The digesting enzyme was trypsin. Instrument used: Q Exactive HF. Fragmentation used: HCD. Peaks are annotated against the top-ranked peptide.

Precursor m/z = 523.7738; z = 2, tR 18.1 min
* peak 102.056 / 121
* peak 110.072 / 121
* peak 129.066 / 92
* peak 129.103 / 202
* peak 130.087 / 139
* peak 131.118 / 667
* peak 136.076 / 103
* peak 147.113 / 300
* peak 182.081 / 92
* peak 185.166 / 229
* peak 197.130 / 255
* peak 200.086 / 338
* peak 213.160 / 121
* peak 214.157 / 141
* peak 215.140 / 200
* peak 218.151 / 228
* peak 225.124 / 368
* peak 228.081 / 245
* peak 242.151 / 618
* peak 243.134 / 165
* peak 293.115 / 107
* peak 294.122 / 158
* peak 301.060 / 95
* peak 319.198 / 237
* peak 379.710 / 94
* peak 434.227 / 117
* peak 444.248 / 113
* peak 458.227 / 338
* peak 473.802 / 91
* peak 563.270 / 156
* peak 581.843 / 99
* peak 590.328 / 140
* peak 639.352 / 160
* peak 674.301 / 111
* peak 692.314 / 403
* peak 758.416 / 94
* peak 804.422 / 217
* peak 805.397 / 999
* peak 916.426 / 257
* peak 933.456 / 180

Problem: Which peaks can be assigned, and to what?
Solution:
y1	147.113
y2	218.151
y3	319.198
y4	434.227
y5	563.270
y6	692.314
y7	805.397
y8	933.456
b2	242.151
y1-H2O	129.103
y1-NH3	130.087
y6-H2O	674.301
y8-NH3	916.426
y8-H2O^2	458.227
b2-NH3	225.124
a2	214.157
internal-IE-CO	215.140
internal-IE	243.134
imm. E	102.056

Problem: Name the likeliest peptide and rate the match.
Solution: IQIEEDTAK
Assignment confidence: 0.99

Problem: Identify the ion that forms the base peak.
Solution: The peak at m/z 805.397 belongs to y7, i.e. the last 7 residues (IEEDTAK), charge 1+.

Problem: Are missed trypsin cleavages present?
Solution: No site was missed.